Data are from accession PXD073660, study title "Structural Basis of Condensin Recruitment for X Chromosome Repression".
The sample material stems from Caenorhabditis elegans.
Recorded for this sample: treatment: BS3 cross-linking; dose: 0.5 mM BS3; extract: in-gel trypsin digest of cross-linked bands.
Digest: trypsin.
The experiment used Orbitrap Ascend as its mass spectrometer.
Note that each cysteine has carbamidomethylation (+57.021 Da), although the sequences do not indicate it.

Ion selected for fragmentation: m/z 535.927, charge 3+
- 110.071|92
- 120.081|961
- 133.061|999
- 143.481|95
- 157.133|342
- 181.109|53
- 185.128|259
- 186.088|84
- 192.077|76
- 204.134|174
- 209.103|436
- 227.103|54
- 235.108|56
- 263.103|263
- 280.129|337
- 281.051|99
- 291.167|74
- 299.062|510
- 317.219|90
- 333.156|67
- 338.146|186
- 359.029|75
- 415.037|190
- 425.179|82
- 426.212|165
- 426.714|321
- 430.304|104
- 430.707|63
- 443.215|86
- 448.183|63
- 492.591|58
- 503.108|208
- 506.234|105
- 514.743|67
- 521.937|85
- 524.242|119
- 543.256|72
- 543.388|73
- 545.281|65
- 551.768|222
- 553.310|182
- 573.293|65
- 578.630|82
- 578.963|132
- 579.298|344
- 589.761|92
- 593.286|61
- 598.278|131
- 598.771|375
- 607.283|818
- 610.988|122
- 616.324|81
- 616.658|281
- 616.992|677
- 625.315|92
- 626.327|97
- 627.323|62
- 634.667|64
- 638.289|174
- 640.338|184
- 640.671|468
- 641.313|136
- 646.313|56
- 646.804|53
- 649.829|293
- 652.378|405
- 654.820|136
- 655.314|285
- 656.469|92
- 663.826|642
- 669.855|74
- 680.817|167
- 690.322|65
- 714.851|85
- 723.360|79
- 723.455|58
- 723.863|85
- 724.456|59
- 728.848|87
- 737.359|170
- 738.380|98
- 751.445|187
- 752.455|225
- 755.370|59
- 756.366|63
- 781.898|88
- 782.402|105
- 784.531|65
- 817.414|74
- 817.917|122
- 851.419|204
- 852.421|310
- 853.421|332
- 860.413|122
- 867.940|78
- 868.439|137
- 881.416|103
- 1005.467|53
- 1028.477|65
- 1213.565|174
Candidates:
  AHESVNKDFGQIFN - 0.99
Modified residues: none; Intensity explained: 42%; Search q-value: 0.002; Protein match: Mitotic chromosome and X-chromosome-associated protein mix-1 (mix-1, Q09591); Position in protein: 1048-1061; Species: Caenorhabditis elegans; Measured neutral mass: 1604.759 Da; Specificity: one end was not made by the enzyme; Order not shown by the fragments: A1-H2, K7-D8
Labelled peaks:
m/z 133.061: y1
m/z 120.081: Imm-F
m/z 607.283: b11^2
m/z 663.826: b12^2
m/z 209.103: b2
m/z 598.771: b11-17^2
m/z 280.129: y2
m/z 853.421: a8
m/z 655.314: b12-17^2
m/z 263.103: y2-17
m/z 338.146: b3
m/z 638.289: b6
m/z 1213.565: b11
m/z 737.359: b13^2
m/z 654.820: b12-18^2
m/z 598.278: b11-18^2
m/z 524.242: b5
m/z 506.234: b5-18
m/z 881.416: b8
m/z 110.071: Imm-H
m/z 728.848: b13-17^2
m/z 425.179: b4
m/z 543.256: b10^2
m/z 514.743: b9^2
m/z 333.156: int FGQ
m/z 1028.477: b9
m/z 448.183: int DFGQ
m/z 181.109: a2